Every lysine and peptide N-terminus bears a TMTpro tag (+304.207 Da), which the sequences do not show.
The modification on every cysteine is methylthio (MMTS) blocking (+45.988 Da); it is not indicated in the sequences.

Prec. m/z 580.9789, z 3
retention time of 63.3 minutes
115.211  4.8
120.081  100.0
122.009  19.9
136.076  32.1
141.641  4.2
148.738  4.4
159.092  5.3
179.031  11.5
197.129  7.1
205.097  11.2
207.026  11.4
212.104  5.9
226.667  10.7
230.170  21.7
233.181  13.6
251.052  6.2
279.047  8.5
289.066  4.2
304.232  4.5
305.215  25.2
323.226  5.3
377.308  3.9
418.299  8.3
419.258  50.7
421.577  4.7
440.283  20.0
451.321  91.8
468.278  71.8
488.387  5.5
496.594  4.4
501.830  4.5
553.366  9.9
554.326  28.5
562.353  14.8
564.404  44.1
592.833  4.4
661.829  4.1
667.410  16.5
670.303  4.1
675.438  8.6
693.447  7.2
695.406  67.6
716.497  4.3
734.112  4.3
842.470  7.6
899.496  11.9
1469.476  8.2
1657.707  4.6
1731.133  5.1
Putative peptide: NYLFGCELK, 99%
PTMs: only the fixed ones | Formula: C67[13C]14H127N13[15N]4O20S2 | Precursor error: -5.0 ppm | Backbone bonds with an ion: 7 of 8 | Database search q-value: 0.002 | Protein match: Nucleophosmin (NPM1, P06748) | Location: 16-24 | Specificity: one end was not made by the enzyme | Order not fixed by the main ion series: Y2-L3
What each peak is:
ion	m/z
y1	451.321
y2	564.404
y3	693.447
b1	419.258
b3	695.406
b4	842.470
b5	899.496
y3-H2O	675.438
a2	554.326
a3	667.410
internal-GC-CO	179.031
internal-FG	205.097
internal-GC	207.026
internal-CE-CO	251.052
internal-CE	279.047
Imm-F	120.081
Imm-Y	136.076
cleaved tag	305.215

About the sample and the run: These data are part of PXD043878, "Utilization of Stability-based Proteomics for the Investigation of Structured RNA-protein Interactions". The biological source of the sample is Homo sapiens. Sample conditions: strain: LNCaP; material: nuclear lysate. Digested with trypsin. These are HCD spectra acquired on Orbitrap Exploris 480.